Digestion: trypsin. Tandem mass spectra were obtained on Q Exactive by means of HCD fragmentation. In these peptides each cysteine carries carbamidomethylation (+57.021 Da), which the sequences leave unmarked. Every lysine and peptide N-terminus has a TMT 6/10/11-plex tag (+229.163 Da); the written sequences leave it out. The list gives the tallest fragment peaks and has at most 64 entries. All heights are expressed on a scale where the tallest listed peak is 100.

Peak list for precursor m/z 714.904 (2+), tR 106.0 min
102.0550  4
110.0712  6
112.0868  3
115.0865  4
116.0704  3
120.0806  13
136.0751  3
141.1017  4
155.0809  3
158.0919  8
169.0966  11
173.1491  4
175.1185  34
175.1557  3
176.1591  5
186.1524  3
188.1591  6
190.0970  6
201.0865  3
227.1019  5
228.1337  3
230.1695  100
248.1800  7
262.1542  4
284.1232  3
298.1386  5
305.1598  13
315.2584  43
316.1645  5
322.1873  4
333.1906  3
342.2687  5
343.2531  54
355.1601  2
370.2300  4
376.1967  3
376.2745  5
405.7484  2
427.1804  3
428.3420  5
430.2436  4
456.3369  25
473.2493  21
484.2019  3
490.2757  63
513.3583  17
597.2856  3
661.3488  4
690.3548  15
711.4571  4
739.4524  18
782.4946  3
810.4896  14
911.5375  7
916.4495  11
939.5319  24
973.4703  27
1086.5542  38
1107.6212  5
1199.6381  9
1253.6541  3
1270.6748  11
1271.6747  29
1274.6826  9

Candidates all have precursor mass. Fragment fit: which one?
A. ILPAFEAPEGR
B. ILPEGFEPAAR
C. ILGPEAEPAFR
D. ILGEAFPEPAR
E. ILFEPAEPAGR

Option C: ILGPEAEPAFR. The number of matched b and y ions is 5 for A, 7 for B, 14 for C, 7 for D and 5 for E.

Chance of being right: 99%
Annotation:
102.0550 → immonium E
112.0868 → immonium R-NH3
120.0806 → immonium F
141.1017 → int(PA-CO)
155.0809 → int(GP)
158.0919 → y1-NH3
169.0966 → int(PA)
175.1185 → y1
201.0865 → int(EA)
227.1019 → int(PE)
230.1695 → intact tag
284.1232 → int(GPE)
298.1386 → int(PEA)
305.1598 → y2-NH3
315.2584 → a1
316.1645 → int(PAF)
322.1873 → y2
343.2531 → b1
355.1601 → int(GPEA)
376.1967 → y3-NH3
427.1804 → int(PEAE)
428.3420 → a2
456.3369 → b2
473.2493 → y4-NH3
490.2757 → y4
513.3583 → b3
690.3548 → y6
711.4571 → a5
739.4524 → b5
782.4946 → a6
810.4896 → b6
911.5375 → a7
916.4495 → y8
939.5319 → b7
973.4703 → y9
1086.5542 → y10
1107.6212 → b9